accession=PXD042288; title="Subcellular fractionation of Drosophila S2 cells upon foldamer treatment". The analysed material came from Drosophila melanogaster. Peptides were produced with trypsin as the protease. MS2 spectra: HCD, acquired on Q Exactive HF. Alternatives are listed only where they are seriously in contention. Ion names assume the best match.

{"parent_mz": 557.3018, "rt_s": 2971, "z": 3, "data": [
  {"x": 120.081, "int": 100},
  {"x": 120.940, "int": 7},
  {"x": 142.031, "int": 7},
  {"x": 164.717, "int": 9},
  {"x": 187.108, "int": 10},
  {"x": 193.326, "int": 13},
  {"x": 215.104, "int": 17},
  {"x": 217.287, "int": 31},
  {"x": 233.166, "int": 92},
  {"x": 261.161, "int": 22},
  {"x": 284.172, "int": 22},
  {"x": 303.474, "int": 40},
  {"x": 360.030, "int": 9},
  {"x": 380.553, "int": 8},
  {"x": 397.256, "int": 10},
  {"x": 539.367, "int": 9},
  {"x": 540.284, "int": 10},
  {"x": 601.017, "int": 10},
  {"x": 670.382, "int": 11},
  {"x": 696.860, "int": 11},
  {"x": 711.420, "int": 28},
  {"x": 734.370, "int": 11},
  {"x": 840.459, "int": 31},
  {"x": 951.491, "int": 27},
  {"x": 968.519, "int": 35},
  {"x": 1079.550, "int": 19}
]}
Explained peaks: 120.081 is imm(F), 187.108 is VD-CO internal, 215.104 is VD internal, 233.166 is a2, 261.161 is b2, 284.172 is y2, 397.256 is y3, 540.284 is y9-NH3^2, 696.860 is y12-NH3^2, 711.420 is y6, 840.459 is y7, 951.491 is y8-NH3, 968.519 is y8, 1079.550 is y9-NH3
Rank 1: FIVDVQQESNLLHK (fairly high, 90%)
PTMs: none
Chemical formula: C75H120N20O23
Calculated monoisotopic mass: 1668.8835 Da
Backbone bonds with an ion: 6 of 13
Protein: MMS19 nucleotide excision repair protein (Mms19, Q95U54)
Residues: 581-594
Observed mass: 1668.884 Da